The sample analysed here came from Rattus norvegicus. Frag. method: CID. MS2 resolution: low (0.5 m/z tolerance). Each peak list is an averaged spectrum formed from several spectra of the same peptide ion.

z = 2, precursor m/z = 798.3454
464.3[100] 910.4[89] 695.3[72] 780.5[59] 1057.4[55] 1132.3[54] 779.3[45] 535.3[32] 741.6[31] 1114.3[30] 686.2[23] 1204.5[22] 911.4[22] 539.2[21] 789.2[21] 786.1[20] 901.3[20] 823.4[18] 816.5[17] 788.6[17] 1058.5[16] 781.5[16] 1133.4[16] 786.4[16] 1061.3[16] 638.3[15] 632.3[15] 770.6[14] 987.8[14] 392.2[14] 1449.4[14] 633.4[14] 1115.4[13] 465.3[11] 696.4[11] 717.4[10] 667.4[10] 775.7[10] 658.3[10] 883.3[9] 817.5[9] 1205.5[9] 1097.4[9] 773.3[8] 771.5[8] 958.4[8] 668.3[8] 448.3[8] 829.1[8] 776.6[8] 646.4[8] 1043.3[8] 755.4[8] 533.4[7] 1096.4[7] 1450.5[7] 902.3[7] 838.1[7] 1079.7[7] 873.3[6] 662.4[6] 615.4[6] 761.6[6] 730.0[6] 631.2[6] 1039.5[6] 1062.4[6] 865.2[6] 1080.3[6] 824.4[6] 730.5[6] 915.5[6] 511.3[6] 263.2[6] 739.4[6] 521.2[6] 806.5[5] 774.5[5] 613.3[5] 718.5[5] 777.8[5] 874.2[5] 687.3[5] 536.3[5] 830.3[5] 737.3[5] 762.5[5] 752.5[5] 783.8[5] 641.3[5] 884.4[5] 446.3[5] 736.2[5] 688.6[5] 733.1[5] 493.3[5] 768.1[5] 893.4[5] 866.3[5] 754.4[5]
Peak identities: {"y4": 464.3, "y5 +A": 535.3, "y6 +C": 638.3, "y7 +G": 695.3, "y8 +Q": 823.4, "y9 +S": 910.4, "y10 +F": 1057.4, "y11 +F": 1204.5, "y12++ +E": 667.4, "b2 +FD": 263.2, "b3 +E": 392.2, "b4 +F": 539.2, "b5 +F": 686.2, "b6 +S": 773.3, "b7 +Q": 901.3, "b8 +G": 958.4, "b9 +C": 1061.3, "b10 +A": 1132.3, "b13 +PGY": 1449.4, "y4-H2O": 446.3, "y9-NH3": 893.4, "y10-H2O": 1039.5, "b4-H2O": 521.2, "b6-H2O": 755.4, "b7-H2O": 883.3, "b9-H2O": 1043.3, "a4": 511.3, "a5": 658.3, "a7": 873.3, "p-H2O++": 789.2, "y4 13C": 465.3, "y5 13C": 536.3, "b5 13C": 687.3, "y7 13C": 696.4, "y8 13C": 824.4, "b7 13C": 902.3, "y9 13C": 911.4, "y10 13C": 1058.5, "b9 13C": 1062.4, "b10 13C": 1133.4, "y11 13C": 1205.5, "b13 13C": 1450.5}
Best hit: FDEFFSQGCAPGYK 99%
Monoisotopic mass: 1594.6762 Da
Share of listed intensity explained: 58%
Cleavages seen: 10 of 13